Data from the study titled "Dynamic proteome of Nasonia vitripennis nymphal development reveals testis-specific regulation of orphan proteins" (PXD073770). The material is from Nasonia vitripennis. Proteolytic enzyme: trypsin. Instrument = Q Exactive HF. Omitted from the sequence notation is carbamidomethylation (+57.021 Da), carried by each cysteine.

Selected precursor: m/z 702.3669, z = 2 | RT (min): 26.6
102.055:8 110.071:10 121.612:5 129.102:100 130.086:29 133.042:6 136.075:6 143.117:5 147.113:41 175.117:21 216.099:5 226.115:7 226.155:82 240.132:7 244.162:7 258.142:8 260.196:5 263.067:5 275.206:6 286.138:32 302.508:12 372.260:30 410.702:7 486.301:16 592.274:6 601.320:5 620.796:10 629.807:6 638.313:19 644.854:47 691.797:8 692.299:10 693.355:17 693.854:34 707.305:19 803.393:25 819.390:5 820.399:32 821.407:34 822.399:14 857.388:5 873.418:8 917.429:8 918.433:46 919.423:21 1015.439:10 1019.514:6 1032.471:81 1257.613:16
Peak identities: 147.11 (y(1)); 275.21 (y(2)); 372.26 (y(3)); 486.30 (y(4)); 601.32 (y(5)); 1019.51 (y(8)); 644.85 (y(11)++); 286.14 (b(3)); 803.39 (b(7)); 918.43 (b(8)); 1032.47 (b(9)); 1257.61 (b(11)); 129.10 (y(1)-H2O); 130.09 (y(1)-NH3); 1015.44 (b(9)-NH3); 620.80 (b(11)-NH3++); 258.14 (a(3)); 693.36 (parent-H2O++); 693.85 (parent-NH3++); 226.16 (internal-PK)
Match: DGLVFRDDNPKK, 0.99
Mods: none
Molecular formula: C61H98N18O20
Calculated monoisotopic mass: 1402.7205 Da
Precursor error: -0.9 ppm
Matched intensity: 67%
Bond coverage: 8 of 11
From protein: Chitin-binding type-2 domain-containing protein (100115255, A0A7M6UDL0)
Residues: 62-73
Protein's organism: Nasonia vitripennis
Precursor neutral mass: 1402.719 Da
Residues whose order the peaks leave open: G2-L3, F5-D7